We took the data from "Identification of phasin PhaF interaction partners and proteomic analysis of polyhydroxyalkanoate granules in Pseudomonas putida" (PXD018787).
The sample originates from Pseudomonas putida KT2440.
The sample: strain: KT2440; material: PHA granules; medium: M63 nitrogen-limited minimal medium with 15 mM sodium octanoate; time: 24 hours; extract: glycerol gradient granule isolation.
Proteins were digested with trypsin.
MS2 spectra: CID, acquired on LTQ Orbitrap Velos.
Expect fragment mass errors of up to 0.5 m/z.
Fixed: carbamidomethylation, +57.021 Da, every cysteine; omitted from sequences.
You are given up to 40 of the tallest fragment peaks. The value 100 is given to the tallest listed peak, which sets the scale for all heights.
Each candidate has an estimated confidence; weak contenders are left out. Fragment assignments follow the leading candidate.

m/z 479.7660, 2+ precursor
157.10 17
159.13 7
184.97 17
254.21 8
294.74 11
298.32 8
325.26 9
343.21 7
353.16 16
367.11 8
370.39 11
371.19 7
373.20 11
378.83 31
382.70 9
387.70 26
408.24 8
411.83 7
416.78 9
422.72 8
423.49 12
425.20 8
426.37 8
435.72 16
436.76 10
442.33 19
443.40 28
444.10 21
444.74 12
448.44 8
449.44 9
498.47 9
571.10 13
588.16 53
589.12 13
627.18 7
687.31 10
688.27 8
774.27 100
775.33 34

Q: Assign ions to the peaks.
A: 588.16 = y5, 294.74 = y5^2+, 687.31 = y6, 774.27 = y7, 387.70 = y7^2+, 184.97 = b2, 627.18 = b6, 571.10 = y5-NH3, 378.83 = y7-H2O^2+, 254.21 = b3-H2O, 353.16 = b4-H2O, 157.10 = a2, 343.21 = a4, 589.12 = y5 13C, 775.33 = y7 13C

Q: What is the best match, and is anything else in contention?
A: {"LASVQQQGK": "99%"}

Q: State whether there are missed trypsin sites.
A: Zero.

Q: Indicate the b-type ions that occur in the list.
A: b2 and b6.